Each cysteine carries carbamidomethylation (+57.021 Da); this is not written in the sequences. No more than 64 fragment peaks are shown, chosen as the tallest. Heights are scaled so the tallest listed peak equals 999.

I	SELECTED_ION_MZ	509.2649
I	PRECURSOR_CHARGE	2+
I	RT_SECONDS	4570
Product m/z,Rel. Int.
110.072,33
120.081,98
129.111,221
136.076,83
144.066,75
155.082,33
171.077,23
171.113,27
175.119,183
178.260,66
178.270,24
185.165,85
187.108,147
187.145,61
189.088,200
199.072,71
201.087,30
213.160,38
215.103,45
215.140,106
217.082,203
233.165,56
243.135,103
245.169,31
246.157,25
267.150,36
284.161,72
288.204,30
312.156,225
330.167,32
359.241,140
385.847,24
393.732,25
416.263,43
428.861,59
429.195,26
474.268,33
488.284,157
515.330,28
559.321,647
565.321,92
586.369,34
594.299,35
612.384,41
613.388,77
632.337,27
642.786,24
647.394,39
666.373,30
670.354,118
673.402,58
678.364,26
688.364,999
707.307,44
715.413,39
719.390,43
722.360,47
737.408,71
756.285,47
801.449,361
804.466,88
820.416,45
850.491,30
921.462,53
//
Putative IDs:
#1 DTIEAEALR, 99%
Chemical formula: C42H72N12O17
Calculated monoisotopic mass: 1016.5138 Da
Precursor error: +1.4 ppm
Backbone bonds with an ion: 7 of 8
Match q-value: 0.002
Measured neutral mass: 1016.515 Da
Stretches of unproven order: D1-T2
Peak labels: [(175.119, "y(1)+"), (288.204, "y(2)+"), (359.241, "y(3)+"), (488.284, "y(4)+"), (559.321, "y(5)+"), (688.364, "y(6)+"), (801.449, "y(7)+"), (217.082, "b(2)+"), (330.167, "b(3)+"), (670.354, "y(6)-H2O+"), (199.072, "b(2)-H2O+"), (312.156, "b(3)-H2O+"), (189.088, "a(2)+"), (187.145, "int. TI-CO"), (201.087, "int. EA"), (215.140, "int. TI"), (243.135, "int. IE")]

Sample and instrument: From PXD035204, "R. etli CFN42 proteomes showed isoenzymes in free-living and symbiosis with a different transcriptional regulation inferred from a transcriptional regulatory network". Sample species: Rhizobium etli CFN 42. Sample conditions: strain: CFN42; material: free-living cells; setting: free-living culture; time: 6 h growth; medium: minimal medium with ammonium chloride and succinate. Protease used: trypsin. MS2 spectra: HCD, acquired on LTQ.